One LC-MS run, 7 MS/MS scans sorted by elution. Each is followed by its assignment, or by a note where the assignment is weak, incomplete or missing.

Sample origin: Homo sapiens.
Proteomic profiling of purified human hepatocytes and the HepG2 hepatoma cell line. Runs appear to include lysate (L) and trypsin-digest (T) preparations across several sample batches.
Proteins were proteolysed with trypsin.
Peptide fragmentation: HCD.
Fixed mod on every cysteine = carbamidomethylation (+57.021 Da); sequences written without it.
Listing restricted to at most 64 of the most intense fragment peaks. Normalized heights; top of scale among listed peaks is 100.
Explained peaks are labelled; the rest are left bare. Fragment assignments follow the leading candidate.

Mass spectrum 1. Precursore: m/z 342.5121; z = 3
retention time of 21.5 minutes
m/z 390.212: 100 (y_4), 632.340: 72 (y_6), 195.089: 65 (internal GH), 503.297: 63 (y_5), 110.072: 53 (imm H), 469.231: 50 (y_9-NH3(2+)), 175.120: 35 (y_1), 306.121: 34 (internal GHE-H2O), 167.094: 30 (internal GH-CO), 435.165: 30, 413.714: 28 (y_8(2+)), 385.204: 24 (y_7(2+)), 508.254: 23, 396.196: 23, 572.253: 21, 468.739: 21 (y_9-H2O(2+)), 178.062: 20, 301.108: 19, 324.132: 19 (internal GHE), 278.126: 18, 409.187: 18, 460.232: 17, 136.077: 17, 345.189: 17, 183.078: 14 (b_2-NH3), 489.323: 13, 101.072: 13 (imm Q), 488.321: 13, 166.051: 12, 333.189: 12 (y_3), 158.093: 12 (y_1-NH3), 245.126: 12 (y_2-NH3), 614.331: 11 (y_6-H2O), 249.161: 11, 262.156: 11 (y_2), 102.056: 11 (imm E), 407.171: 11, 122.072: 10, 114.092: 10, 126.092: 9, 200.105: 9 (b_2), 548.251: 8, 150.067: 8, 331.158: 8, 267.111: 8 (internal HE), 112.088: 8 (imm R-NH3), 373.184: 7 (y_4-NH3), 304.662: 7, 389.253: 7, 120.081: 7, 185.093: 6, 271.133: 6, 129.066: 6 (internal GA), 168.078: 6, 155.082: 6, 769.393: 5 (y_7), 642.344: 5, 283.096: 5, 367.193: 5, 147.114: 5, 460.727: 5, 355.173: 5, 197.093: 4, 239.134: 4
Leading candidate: AQGHELGASR
Conf.: 99%
Also possible: n/a
Elemental formula: C41H68N16O15 | Precursor mass error: +9.2 ppm | Bond coverage: 8 of 9 | Measured neutral mass: 1024.514 Da

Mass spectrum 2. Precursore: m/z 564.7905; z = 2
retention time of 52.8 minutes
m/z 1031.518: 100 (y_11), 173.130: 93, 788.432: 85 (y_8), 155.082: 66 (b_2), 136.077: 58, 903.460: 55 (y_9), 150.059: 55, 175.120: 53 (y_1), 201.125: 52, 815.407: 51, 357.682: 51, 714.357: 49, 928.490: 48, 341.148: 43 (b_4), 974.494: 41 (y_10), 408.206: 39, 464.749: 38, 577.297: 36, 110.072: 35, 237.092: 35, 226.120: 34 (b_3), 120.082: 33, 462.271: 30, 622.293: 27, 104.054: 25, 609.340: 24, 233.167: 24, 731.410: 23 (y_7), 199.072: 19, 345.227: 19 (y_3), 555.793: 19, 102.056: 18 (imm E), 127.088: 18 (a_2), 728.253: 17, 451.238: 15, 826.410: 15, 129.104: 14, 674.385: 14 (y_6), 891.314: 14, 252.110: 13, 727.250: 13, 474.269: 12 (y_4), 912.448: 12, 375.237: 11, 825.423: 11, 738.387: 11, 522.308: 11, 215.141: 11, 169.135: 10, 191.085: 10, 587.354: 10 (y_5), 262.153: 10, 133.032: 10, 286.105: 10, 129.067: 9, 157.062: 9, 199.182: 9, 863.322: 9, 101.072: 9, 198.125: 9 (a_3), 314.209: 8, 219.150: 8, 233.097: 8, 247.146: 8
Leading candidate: PGADGGSLEAVR
Conf.: 99%
Also possible: n/a
Elemental formula: C46H77N15O18 | Precursor mass error: +8.3 ppm | Bond coverage: 10 of 11 | Measured neutral mass: 1127.566 Da

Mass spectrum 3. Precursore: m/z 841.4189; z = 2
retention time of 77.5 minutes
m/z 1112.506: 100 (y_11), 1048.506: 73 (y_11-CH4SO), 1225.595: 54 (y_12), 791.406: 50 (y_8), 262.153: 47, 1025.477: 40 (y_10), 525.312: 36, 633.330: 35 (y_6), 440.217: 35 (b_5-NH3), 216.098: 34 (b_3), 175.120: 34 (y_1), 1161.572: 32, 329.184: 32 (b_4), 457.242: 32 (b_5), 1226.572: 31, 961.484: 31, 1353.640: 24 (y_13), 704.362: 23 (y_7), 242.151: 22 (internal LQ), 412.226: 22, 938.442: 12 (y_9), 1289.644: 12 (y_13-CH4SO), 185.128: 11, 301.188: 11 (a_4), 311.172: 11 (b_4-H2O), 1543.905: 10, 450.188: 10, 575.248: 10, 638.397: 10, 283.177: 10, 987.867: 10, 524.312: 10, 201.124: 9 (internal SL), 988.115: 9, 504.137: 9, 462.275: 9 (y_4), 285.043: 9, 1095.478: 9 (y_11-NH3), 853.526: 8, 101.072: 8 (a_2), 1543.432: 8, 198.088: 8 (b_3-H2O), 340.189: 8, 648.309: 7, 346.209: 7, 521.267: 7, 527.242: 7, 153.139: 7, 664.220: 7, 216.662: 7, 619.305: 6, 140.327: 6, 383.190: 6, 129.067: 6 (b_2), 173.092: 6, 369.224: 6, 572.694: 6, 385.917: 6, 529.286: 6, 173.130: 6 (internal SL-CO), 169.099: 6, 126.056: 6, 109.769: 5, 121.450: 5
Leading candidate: AGSLQLSSM(ox)SAGNSSLR
Conf.: 99%
Also possible: n/a
Elemental formula: C66H116N22O27S | Precursor mass error: +7.8 ppm | Bond coverage: 12 of 16 | Measured neutral mass: 1680.823 Da

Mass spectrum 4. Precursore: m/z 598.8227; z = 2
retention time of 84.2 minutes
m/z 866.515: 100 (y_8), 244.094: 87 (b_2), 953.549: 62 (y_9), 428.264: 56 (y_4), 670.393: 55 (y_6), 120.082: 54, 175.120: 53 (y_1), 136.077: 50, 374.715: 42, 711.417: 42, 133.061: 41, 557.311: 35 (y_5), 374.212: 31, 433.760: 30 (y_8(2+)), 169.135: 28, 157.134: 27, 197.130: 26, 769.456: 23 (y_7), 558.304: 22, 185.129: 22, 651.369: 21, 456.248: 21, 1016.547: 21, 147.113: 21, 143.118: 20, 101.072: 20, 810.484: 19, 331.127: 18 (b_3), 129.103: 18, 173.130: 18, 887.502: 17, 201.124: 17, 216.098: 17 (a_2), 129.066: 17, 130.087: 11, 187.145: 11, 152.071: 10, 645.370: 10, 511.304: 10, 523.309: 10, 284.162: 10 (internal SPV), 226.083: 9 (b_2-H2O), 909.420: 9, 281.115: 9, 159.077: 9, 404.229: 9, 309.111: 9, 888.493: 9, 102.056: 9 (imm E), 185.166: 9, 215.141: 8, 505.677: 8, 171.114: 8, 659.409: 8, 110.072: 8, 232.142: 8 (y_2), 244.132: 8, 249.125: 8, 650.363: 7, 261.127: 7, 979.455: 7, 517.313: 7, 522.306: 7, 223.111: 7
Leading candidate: NQ(deam)SPVLEPVGR
Conf.: 50%
Also possible: N(deam)QSPVLEPVGR (confidence 50%)
The peaks do not settle the modification site.
Measured neutral mass: 1195.631 Da

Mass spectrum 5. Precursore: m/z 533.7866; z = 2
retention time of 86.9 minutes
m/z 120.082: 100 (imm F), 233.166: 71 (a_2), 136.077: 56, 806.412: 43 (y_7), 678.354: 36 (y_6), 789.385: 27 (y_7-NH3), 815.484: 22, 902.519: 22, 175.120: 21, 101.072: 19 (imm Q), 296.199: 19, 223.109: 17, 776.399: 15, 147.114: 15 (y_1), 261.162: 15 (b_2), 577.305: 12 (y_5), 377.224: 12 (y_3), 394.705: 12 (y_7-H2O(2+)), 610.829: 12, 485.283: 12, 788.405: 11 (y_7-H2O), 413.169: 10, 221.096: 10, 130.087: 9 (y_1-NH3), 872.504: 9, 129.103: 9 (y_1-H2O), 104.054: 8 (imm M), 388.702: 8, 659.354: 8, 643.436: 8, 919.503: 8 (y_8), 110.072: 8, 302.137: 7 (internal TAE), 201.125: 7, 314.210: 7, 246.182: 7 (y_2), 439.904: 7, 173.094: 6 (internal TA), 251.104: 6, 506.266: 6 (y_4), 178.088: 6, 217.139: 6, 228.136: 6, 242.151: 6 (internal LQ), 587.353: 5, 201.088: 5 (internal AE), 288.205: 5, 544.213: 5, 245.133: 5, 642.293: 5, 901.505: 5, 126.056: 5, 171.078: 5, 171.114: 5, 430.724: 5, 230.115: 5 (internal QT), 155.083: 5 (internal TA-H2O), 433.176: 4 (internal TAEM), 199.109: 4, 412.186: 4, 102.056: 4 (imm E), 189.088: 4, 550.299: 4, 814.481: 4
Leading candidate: FLQTAEMVK
Conf.: 99%
Also possible: n/a
Elemental formula: C48H79N11O14S | Precursor mass error: +5.4 ppm | Bond coverage: 8 of 8 | Measured neutral mass: 1065.559 Da

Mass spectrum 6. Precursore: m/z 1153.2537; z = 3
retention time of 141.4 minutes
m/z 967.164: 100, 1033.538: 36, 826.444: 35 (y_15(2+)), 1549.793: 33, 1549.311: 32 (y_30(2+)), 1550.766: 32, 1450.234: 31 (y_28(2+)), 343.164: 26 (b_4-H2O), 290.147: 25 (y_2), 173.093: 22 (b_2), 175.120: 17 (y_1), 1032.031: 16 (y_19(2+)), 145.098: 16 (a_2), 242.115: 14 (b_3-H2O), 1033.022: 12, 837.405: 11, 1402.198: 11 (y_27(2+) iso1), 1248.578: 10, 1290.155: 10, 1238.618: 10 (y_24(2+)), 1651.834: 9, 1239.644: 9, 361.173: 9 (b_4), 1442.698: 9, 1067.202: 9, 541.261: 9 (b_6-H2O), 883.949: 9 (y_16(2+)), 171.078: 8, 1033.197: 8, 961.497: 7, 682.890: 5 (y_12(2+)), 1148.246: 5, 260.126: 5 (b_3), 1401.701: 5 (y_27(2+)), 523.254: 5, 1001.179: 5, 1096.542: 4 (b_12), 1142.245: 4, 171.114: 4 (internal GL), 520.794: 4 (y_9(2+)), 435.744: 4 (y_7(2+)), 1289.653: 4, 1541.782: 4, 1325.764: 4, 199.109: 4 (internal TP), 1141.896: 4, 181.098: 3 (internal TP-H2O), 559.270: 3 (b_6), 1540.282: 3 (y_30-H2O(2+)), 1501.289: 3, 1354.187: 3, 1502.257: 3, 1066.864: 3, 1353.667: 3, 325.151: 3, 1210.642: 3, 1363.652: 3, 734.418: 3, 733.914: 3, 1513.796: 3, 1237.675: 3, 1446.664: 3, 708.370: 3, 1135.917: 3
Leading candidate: TASTPTPPQTGGGLEPQAN(deam)GETPQVAVIVRPDDR
Conf.: 90%
Also possible: n/a
Elemental formula: C146H237N43O54 | Precursor mass error: +7.9 ppm | Bond coverage: 15 of 33 | Measured neutral mass: 3456.739 Da

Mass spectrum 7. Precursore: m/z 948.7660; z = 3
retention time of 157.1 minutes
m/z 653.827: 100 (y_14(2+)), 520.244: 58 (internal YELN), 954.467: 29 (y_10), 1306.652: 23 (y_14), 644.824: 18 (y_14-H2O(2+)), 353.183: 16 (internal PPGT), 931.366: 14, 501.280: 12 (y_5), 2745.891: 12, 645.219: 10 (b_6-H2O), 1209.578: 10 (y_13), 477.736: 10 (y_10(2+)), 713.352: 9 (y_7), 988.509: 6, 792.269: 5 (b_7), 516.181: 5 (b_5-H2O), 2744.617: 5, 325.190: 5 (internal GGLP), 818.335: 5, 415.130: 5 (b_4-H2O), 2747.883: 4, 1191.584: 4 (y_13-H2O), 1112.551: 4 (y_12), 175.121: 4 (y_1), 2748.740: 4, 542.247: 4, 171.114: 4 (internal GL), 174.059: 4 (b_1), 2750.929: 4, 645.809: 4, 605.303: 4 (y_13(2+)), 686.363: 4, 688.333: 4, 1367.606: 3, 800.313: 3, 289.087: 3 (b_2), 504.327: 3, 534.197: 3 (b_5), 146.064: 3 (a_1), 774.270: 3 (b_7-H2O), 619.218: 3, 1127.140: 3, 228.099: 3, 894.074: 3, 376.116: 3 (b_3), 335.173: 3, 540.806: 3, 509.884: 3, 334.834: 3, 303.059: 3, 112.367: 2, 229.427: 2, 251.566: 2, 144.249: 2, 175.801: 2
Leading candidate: (ac)-MDSGTEEYELNGGLPPGTPGSPDASPAR
Conf.: 90%
Also possible: n/a
Elemental formula: C119H182N32O47S | Precursor mass error: +7.2 ppm | Bond coverage: 12 of 27 | Measured neutral mass: 2843.276 Da